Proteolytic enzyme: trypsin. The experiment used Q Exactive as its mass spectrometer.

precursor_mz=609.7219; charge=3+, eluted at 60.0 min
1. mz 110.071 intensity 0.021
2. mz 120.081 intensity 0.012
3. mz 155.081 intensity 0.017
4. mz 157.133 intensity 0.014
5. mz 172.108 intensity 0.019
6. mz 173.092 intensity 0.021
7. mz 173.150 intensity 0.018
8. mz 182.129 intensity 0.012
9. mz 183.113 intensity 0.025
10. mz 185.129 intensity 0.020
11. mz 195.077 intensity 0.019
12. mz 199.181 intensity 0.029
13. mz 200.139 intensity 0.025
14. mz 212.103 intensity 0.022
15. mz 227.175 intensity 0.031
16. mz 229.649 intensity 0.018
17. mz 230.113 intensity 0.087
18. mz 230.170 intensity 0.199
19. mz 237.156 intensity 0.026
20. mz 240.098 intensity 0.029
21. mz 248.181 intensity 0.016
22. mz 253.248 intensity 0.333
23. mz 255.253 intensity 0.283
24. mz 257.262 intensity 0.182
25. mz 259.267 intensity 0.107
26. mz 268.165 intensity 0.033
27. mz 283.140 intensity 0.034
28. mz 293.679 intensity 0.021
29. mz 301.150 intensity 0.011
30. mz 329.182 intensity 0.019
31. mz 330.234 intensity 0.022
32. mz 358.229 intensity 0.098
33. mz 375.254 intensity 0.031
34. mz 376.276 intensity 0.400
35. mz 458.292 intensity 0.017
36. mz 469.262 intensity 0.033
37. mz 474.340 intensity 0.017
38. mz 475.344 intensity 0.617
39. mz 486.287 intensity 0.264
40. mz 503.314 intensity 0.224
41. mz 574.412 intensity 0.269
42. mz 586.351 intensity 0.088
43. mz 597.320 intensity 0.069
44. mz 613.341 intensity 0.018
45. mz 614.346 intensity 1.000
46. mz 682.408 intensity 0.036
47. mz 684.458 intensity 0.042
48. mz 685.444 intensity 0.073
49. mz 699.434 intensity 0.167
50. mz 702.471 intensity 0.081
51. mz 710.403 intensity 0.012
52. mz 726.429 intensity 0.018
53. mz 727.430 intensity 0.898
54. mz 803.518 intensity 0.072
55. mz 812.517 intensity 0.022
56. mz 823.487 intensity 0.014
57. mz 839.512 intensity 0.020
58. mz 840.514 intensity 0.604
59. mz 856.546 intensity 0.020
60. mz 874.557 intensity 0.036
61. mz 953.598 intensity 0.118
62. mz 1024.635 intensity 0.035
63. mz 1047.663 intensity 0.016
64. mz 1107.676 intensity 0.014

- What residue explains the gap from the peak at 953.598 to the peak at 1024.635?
  The observed gap, 71.037, agrees with the residue mass of alanine (A), 71.037.

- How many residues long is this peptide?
  Residues: 12.

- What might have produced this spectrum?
  [TMT6plex]-QQQILLATQVVK[TMT6plex]
Reliability: almost certain, 99%

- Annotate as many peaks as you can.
  int(AT-H2O) (155.081), int(LA-CO) (157.133), int(AT) (173.092), int(LA) (185.129), int(IL-CO) (199.181), int(TQ-H2O) (212.103), int(IL) (227.175), int(TQ) (230.113), intact tag (230.170), int(ATQ-H2O) (283.140), int(ATQ) (301.150), int(TQV) (329.182), a1 (330.234), b1 (358.229), y1 (376.276), a2 (458.292), b2-NH3 (469.262), y2 (475.344), b2 (486.287), y3 (574.412), a3 (586.351), b3-NH3 (597.320), b3 (614.346), y4-H2O (684.458), y4-NH3 (685.444), a4 (699.434), y4 (702.471), b4-NH3 (710.403), b4 (727.430), y5 (803.518), a5 (812.517), b5-NH3 (823.487), b5 (840.514), y6-H2O (856.546), y6 (874.557), b6 (953.598), b7 (1024.635), b8-H2O (1107.676)